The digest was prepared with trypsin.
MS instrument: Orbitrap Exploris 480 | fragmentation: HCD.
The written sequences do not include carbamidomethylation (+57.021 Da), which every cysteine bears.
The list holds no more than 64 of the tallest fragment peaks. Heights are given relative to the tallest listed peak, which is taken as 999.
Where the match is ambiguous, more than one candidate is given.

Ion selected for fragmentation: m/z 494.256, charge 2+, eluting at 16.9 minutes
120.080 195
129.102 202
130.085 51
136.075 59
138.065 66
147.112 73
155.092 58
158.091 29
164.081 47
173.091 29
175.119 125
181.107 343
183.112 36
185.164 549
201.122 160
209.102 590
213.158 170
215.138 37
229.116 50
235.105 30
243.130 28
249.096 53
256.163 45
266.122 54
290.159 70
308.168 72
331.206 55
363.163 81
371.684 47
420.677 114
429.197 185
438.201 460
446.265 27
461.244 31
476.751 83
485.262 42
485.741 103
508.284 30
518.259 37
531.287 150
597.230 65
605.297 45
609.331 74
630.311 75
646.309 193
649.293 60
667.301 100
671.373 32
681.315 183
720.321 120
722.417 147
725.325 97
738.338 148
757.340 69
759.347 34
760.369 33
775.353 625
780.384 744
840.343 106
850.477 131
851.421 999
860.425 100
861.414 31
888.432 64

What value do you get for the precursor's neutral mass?
Subtract 1.00728 from the m/z and multiply the result by 2: 986.497 Da.

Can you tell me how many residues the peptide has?
9 amino acid residues.

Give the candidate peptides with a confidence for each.
VIEN[+0.9840]AEGVR
Reliability: 99%

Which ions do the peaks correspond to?
ion	m/z
y1-NH3	158.09
y1	175.12
a2	185.16
b2	213.16
y3	331.21
int(IEN[+0.9840]A)	429.20
parent-NH3^2	485.74
y5	531.29
y6	646.31
y7-H2O	757.34
y7	775.35
y8	888.43